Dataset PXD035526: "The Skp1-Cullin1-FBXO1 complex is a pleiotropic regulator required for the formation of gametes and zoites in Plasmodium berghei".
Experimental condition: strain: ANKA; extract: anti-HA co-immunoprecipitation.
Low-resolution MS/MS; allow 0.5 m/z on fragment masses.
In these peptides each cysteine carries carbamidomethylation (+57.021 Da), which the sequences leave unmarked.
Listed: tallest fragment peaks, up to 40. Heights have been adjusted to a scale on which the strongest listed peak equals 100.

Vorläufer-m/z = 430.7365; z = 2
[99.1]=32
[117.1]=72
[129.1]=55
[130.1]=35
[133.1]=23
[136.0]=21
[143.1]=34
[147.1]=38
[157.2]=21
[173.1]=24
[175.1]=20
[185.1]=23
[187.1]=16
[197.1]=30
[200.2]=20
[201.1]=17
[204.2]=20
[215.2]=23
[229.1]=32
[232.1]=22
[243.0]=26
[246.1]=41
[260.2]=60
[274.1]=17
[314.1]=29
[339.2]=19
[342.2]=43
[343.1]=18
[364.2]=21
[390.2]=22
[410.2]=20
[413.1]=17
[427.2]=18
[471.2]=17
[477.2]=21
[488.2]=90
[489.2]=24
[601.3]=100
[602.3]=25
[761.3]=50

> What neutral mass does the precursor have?
It is 859.458 Da, since (m/z − 1.00728) × 2 gives that value.

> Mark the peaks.
147.1: y1 +K
488.2: y5
761.3: y7 +CL
129.1: y1-H2O
471.2: y5-NH3
232.1: a2
260.2: y2 or b2
601.3: y6 or b6
489.2: y5 isotope

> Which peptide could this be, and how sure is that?
#1 VCLGGNLK (99%)

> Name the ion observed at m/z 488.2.
The signal at m/z 488.2 corresponds to y5, namely the last 5 residues (GGNLK), charge 1+.

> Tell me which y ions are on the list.
y1, y5 and y7.